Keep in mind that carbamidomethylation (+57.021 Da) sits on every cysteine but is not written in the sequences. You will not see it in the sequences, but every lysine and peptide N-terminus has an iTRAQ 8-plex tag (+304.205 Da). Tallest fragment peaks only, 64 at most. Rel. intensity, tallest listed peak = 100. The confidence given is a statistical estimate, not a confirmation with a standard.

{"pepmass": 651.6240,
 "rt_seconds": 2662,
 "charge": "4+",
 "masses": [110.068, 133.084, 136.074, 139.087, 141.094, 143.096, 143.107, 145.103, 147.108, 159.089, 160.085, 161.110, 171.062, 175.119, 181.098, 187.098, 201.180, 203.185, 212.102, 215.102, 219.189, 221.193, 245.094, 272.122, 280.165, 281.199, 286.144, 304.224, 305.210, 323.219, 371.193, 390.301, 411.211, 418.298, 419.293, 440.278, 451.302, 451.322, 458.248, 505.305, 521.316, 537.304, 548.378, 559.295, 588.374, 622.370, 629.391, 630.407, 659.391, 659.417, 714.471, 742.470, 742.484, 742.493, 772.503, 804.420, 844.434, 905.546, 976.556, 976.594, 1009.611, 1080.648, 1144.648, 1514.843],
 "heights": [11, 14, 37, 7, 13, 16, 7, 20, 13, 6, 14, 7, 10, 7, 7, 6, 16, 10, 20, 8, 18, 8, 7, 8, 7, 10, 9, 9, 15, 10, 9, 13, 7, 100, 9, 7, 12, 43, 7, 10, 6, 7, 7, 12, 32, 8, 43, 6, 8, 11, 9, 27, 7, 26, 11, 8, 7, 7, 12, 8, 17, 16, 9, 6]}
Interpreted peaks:
* 451.322 = y1
* 588.374 = y2
* 659.417 = y3
* 772.503 = y4
* 537.304 = y7++
* 1144.648 = y8
* 622.370 = y9++
* 1514.843 = y12
* 418.298 = b1
* 629.391 = b3
* 742.470 = b4
* 905.546 = b5
* 976.594 = b6
* 1009.611 = y7-CH4SO
* 1080.648 = y8-CH4SO
* 390.301 = a1
* 212.102 = int PN
* 215.102 = int DV
* 245.094 = int PM(ox)
* 286.144 = int IGD
* 371.193 = int GDVV
* 136.074 = Y immonium
Best hit: IPNIYAIGDVVAGPM(ox)LAHK - very high
Mods: oxidation on M15
Mass error: -3.7 ppm
Protein's organism: Mus musculus
Order taken from the database: P2-N3, G8-V10, G13-M15

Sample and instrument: Source species: Mus musculus. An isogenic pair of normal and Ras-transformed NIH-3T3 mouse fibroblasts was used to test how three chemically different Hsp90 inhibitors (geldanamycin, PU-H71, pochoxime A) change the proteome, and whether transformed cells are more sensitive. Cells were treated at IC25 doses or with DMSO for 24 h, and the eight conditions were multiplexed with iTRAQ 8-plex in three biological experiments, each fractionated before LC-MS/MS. Experimental condition: material: cultured fibroblast cells; time: 24 h treatment; medium: DMEM with 10% fetal bovine serum; mixed in run: normal NIH-3T3 and Ras-transformed NIH-3T3 cells treated with vehicle (DMSO), geldanamycin, PU-H71 or pochoxime A. Protein digestion was performed with trypsin. Instrument: TripleTOF 5600.